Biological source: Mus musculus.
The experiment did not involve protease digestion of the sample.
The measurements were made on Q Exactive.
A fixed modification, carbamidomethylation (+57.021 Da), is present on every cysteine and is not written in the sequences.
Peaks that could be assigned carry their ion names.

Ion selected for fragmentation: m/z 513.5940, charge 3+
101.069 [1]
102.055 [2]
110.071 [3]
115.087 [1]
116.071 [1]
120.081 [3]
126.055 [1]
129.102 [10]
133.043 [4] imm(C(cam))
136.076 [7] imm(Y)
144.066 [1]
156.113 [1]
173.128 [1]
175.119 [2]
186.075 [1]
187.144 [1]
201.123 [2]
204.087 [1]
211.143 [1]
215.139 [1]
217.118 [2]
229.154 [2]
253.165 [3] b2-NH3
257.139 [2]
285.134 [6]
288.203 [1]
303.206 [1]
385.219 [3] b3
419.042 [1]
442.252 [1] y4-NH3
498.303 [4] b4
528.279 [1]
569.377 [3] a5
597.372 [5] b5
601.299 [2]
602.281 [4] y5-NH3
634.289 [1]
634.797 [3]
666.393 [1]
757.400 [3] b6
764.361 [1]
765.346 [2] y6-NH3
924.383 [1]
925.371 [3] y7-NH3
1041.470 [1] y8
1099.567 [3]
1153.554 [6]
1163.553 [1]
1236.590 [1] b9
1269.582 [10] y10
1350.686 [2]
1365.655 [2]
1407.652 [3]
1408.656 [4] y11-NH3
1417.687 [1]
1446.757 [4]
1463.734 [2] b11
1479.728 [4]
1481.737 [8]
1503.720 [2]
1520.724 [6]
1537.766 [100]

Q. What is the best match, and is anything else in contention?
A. LRDLVCYCRARG
Assignment confidence: 0.99
Other candidates: none in contention

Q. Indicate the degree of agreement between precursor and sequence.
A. A theoretical m/z of 513.5941 puts the error at -0.3 ppm.

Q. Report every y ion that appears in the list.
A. y8 and y10.

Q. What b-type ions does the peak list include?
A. b3, b4, b5, b6, b9 and b11.

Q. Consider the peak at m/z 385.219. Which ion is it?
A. At m/z 385.219 the ion is b3, which denotes the first 3 residues (LRD), charge 1+.